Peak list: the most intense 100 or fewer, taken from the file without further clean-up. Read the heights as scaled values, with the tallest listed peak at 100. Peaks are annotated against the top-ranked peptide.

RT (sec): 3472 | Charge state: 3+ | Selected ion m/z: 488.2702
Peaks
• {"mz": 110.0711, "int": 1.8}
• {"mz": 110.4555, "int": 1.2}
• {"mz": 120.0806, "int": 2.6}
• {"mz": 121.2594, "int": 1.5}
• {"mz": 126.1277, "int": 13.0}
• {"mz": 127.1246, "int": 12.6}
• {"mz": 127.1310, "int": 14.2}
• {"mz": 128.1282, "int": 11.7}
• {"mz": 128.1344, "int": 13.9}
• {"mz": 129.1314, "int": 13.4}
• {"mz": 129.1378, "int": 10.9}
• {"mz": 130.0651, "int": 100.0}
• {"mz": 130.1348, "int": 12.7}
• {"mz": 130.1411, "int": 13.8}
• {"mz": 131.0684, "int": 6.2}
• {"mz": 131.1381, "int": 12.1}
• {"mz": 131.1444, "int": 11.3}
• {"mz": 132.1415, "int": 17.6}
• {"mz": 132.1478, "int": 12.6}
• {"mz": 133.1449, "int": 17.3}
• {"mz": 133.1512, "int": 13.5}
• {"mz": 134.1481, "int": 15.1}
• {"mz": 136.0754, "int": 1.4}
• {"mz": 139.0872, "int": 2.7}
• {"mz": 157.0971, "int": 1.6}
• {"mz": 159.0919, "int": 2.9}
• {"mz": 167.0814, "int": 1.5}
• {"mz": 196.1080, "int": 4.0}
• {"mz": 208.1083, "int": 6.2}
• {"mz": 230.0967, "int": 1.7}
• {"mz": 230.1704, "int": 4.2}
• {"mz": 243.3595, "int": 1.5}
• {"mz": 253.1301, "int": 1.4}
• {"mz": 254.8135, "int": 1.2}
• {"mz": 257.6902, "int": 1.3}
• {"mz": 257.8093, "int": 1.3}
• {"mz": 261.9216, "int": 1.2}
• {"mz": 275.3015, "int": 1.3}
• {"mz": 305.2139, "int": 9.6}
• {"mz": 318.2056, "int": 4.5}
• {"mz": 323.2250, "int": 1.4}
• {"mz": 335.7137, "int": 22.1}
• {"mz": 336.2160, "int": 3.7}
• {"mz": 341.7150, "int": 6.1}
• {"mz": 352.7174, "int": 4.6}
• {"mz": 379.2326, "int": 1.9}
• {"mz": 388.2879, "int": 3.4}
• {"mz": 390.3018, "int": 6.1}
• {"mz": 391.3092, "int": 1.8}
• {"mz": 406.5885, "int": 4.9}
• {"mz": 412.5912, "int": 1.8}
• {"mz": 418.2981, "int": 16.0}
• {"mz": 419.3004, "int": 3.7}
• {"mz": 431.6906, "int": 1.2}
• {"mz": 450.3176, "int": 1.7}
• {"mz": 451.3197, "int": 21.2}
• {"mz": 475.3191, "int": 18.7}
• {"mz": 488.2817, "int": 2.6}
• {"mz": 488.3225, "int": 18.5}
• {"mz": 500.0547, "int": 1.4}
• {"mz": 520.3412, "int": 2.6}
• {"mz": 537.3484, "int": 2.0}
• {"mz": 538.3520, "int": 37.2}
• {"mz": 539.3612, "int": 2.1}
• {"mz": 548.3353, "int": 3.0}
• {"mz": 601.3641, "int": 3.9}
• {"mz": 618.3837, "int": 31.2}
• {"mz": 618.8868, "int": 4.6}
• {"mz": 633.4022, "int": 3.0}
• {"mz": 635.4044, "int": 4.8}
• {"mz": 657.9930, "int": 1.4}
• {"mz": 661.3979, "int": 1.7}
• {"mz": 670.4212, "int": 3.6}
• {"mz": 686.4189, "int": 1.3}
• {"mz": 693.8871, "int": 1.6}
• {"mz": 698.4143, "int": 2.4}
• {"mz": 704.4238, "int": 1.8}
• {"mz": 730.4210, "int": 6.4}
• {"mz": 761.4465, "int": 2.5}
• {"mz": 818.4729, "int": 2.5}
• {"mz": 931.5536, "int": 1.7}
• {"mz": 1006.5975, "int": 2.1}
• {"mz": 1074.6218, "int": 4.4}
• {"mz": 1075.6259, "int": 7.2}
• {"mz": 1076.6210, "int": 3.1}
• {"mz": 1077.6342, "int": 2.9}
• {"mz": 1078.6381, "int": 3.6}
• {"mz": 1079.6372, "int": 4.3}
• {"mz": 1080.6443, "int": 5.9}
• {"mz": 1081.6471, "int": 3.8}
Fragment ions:
451.3197  y1
538.3520  y2
635.4044  y3
318.2056  y3^2+
418.2981  b1
475.3191  b2
661.3979  b3
520.3412  y2-18
618.3837  y3-17
704.4238  y4-98
352.7174  y4-98^2+
730.4210  b4-98
390.3018  a1
633.4022  a3
159.0919  immonium W
305.2139  whole tag
126.1277  tag reporter
127.1246  tag reporter
127.1310  tag reporter
128.1282  tag reporter
128.1344  tag reporter
129.1314  tag reporter
129.1378  tag reporter
130.1348  tag reporter
130.1411  tag reporter
131.1381  tag reporter
131.1444  tag reporter
132.1415  tag reporter
132.1478  tag reporter
133.1449  tag reporter
133.1512  tag reporter
134.1481  tag reporter
391.3092  a1 13C
419.3004  b1 13C
Possible peptides:
  (+304.21)-LGWS(+79.97)PSK(+304.21) (very strong)
Mods: a TMTpro tag on the N-terminus, phosphorylation on S4 and a TMTpro tag on K7; Molecular formula: C52[13C]14H106N11[15N]4O19P; Theoretical neutral mass: 1461.7878 Da; Share of listed intensity explained: 58%; Bond coverage: 6 of 6; Source protein: Protein AHNAK2 (AHNAK2, Q8IVF2); Position in protein: 590-596; Organism: Homo sapiens; Precursor neutral mass: 1461.789 Da; Peptide ends: one end was not made by the enzyme; Order not fixed by the main ion series: none

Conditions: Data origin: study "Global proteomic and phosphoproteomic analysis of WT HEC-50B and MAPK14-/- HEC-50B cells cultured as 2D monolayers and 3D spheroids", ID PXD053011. Taxonomy: Homo sapiens. Recorded for this sample: strain: HEC-50B; material: cells; time: 12 days culture; extract: phosphopeptides (Fe-NTA enrichment); mixed conditions: wild type and MAPK14 knockout, 2D monolayer and 3D spheroid; fraction: 1. Protease for the digest: trypsin. Peptides were fragmented with HCD and the spectra were recorded on Orbitrap Exploris 480.